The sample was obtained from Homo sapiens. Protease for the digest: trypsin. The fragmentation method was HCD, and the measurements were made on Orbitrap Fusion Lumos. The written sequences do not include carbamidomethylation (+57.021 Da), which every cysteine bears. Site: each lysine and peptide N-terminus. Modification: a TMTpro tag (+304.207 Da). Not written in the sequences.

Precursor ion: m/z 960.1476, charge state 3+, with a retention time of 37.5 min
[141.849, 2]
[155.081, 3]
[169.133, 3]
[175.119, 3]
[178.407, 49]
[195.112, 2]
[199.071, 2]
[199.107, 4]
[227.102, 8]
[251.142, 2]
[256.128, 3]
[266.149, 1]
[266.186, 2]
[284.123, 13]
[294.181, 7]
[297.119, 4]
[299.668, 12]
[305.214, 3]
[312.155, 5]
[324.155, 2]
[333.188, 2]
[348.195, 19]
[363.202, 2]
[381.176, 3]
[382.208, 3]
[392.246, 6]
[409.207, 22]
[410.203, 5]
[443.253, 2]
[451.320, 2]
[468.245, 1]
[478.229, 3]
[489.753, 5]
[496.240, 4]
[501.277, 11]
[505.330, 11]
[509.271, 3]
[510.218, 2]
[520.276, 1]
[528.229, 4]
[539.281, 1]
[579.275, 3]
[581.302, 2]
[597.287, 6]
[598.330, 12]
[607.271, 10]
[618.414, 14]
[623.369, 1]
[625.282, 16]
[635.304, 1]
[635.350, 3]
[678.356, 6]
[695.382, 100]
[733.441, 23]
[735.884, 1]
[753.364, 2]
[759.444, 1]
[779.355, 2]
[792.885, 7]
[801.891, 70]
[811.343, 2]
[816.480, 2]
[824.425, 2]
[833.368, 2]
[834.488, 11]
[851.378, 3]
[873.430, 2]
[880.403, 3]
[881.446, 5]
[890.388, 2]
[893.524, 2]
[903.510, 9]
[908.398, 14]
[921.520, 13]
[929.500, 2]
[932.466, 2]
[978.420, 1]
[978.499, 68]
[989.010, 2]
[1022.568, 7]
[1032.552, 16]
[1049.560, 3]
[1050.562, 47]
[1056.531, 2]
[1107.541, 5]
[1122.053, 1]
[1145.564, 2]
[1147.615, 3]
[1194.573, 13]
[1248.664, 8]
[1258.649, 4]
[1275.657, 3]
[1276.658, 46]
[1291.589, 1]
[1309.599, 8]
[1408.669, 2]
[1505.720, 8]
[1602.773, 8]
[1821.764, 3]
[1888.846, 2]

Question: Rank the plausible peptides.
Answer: SLLDTSEPEPPVDSEPGEPPPASAR (prob. 99%)

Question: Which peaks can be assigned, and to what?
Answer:
ion	m/z
internal PG	155.081
y1+	175.119
internal PP	195.112
internal EP-CO	199.107
internal EP	227.102
y5++	251.142
internal PAS	256.128
internal PPA	266.149
internal EPG	284.123
internal PPV	294.181
y6++	299.668
whole tag	305.214
internal PVD	312.155
internal PEP	324.155
y3+	333.188
y7++	348.195
internal PPPA	363.202
internal PGEP	381.176
b1+	392.246
internal PPVD	409.207
internal PGEPP	478.229
y10++	489.753
internal PPVDS	496.240
y5+	501.277
b2+	505.330
internal PEPPV	520.276
internal PVDSE	528.229
y6-NH3+	581.302
y6+	598.330
b3+	618.414
internal PPVDSE	625.282
internal PEPPVD	635.304
y7-NH3+	678.356
y7+	695.382
b4+	733.441
y15++	753.364
y16-H2O++	792.885
y16++	801.891
b5-H2O+	816.480
y8+	824.425
b5+	834.488
y9+	881.446
a6+	893.524
b6-H2O+	903.510
b6+	921.520
y10+	978.499
a7+	1022.568
b7-H2O+	1032.552
b7+	1050.562
y11+	1107.541
b8+	1147.615
y12+	1194.573
a9+	1248.664
b9-H2O+	1258.649
b9+	1276.658
y13-H2O+	1291.589
y13+	1309.599
y14+	1408.669
y15+	1505.720
y16+	1602.773

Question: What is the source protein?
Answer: RNA-binding protein FXR2 (FXR2, P51116), residues 520 to 544.

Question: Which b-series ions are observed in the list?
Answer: b1, b2, b3, b4, b5, b6, b7, b8 and b9.

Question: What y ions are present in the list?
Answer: y1, y3, y5, y6, y7, y8, y9, y10, y11, y12, y13, y14, y15 and y16.